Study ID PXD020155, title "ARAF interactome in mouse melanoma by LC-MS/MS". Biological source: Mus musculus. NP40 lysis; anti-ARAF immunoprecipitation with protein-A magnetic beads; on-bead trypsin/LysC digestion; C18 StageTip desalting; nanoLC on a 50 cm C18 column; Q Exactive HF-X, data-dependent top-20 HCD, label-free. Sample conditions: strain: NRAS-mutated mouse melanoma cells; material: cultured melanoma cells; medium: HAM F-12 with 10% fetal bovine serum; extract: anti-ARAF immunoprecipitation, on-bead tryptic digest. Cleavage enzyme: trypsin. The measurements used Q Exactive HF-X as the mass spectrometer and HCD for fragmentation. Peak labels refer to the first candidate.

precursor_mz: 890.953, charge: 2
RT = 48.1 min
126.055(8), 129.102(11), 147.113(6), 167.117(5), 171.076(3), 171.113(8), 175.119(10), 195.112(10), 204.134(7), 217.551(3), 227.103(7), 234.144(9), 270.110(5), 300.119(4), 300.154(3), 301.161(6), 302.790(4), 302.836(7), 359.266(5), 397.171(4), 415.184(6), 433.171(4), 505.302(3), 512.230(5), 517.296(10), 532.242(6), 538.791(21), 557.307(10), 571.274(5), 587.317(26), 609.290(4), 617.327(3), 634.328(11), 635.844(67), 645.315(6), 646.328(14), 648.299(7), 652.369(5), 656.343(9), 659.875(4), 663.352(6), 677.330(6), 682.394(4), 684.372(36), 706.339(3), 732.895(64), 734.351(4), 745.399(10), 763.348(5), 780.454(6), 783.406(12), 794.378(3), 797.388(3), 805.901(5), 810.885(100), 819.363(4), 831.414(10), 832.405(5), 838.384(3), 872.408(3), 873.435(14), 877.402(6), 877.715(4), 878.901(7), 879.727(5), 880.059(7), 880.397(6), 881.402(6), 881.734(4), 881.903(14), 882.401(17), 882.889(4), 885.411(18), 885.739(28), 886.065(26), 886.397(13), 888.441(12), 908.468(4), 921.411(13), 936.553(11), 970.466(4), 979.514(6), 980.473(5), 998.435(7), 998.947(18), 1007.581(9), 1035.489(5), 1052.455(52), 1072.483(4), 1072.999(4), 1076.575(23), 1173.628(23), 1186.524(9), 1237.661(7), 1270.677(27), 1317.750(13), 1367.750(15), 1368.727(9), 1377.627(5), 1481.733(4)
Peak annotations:
129.102,y1-H2O
147.113,y1
171.113,b2
234.144,y2
300.154,b3
397.171,b4-H2O
415.184,b4
505.302,y5
652.369,y6
780.454,y7
797.388,y15-NH3++
805.901,y15++
832.405,y16-H2O++
936.553,y9
1007.581,y10
1237.661,y12
1377.627,b13
1481.733,y14
Candidate: VAEDETEAGVKFTGLSK
How sure: 90%
Modified residues: none | Calculated monoisotopic mass: 1779.8891 Da | Cleavages seen: 12 of 16 | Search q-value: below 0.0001 | Protein's organism: Mus musculus | Residues whose order the peaks leave open: V1-A2, T6-E7, G9-V10, G14-L15
Looks chimeric with: SGRGGNFGFGDSRGGGGNFGPGPGSNFR (3+, m/z 891.41): y1 175.119, b3 301.161, y6 677.330, y8 831.414, b11 1052.455